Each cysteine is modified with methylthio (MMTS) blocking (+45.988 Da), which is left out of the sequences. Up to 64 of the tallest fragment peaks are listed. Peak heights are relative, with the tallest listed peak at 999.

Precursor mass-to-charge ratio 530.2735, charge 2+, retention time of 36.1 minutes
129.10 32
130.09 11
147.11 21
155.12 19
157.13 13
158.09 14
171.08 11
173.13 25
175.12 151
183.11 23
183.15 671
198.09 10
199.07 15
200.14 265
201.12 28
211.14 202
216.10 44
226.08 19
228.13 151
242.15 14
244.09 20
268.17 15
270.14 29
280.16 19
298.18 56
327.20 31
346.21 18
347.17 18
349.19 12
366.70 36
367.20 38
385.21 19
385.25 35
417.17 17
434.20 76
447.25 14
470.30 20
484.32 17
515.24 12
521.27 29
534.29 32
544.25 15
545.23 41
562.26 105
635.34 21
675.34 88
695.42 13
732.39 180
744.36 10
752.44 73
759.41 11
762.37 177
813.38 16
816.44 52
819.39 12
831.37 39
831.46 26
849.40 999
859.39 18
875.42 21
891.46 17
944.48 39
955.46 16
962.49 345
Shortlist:
  PLSSLQSGDR 99%
Modifications: none; Mass error: -3.0 ppm; Intensity explained: 71%; Bonds covered: 8 of 9; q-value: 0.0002; Precursor neutral mass: 1058.532 Da
Assignments: y1 +R at 175.12 | y3 +GD at 347.17 | y4 +S at 434.20 | y5 +Q at 562.26 | y6 +L at 675.34 | y7 +S at 762.37 | y8 +S at 849.40 | y9 +L at 962.49 | b2 +PL at 211.14 | b3 +S at 298.18 | b4 +S at 385.21 | y1-NH3 at 158.09 | y4-NH3 at 417.17 | y5-H2O at 544.25 | y5-NH3 at 545.23 | y7-H2O at 744.36 | y9-H2O at 944.48 | b3-H2O at 280.16 | b4-H2O at 367.20 | a2 at 183.15 | p-H2O++ at 521.27 | int. LS-CO at 173.13 | int. LS-H2O at 183.11 | int. QS-H2O at 198.09 | int. LS at 201.12 | int. QS at 216.10 | int. LQ at 242.15
Probably mixed in: NEGGAM(+15.99)VPIR/2 at m/z 530.26, with b2 at 244.09 | y3 at 385.25 | y4 at 484.32 | y7 at 759.41 | y8 at 816.44

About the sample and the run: Sample from Marchantia polymorpha. Proteolysis was carried out with trypsin. Fragment spectra were generated by HCD and measured on Orbitrap Exploris 480.